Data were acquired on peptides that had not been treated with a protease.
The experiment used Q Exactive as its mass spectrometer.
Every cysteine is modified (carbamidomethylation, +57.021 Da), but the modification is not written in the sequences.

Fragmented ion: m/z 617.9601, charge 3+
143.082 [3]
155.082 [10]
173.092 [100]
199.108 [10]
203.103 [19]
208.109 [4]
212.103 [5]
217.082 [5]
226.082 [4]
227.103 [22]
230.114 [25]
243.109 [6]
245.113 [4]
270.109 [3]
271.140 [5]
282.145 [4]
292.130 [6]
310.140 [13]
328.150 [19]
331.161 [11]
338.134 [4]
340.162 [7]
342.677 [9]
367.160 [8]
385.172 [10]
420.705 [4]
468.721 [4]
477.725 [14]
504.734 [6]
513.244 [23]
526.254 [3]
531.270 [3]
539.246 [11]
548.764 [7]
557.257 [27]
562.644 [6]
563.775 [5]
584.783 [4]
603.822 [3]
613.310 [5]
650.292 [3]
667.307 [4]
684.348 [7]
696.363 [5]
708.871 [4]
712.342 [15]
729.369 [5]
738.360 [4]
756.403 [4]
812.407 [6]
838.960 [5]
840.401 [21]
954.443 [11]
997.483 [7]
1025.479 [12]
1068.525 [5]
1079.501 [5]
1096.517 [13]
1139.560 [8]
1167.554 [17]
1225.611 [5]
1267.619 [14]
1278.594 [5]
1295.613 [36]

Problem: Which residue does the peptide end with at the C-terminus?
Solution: Glycine, i.e. G.

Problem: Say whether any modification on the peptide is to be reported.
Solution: None.

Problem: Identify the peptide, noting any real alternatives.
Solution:
1. SGRFTYQNAAAQPETGPG	99%

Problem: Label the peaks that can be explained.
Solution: 173.092 [y2+], 230.114 [y3+], 331.161 [y4+], 557.257 [y6+], 712.342 [b6+], 840.401 [b7+], 420.705 [b7++], 954.443 [b8+], 477.725 [b8++], 1025.479 [b9+], 513.244 [b9++], 1096.517 [b10+], 548.764 [b10++], 1167.554 [b11+], 1295.613 [b12+], 155.082 [y2-H2O+], 212.103 [y3-H2O+], 539.246 [y6-H2O+], 667.307 [y7-H2O+], 531.270 [b5-H2O+], 468.721 [b8-H2O++], 504.734 [b9-NH3++], 1079.501 [b10-NH3+], 1278.594 [b12-NH3+], 684.348 [a6+], 812.407 [a7+], 997.483 [a9+], 1068.525 [a10+], 1139.560 [a11+], 1267.619 [a12+], 143.082 [internal AA], 199.108 [internal PE-CO], 227.103 [internal PE], 243.109 [internal QN], 271.140 [internal AAQ], 292.130 [internal YQ], 310.140 [internal PET-H2O], 328.150 [internal PET], 385.172 [internal PETG]

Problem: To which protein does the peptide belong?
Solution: Tumor necrosis factor receptor superfamily member 10B (Tnfrsf10b, Q9QZM4, Mus musculus), residues 359 to 376.

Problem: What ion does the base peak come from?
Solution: m/z: 173.092 | Ion: y2+ | Description: the last 2 residues (PG), charge 1+

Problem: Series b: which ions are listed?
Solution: b6, b7, b8, b9, b10, b11 and b12.

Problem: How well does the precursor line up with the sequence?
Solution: m/z calculated: 617.9589. Resulting error: +2.0 ppm.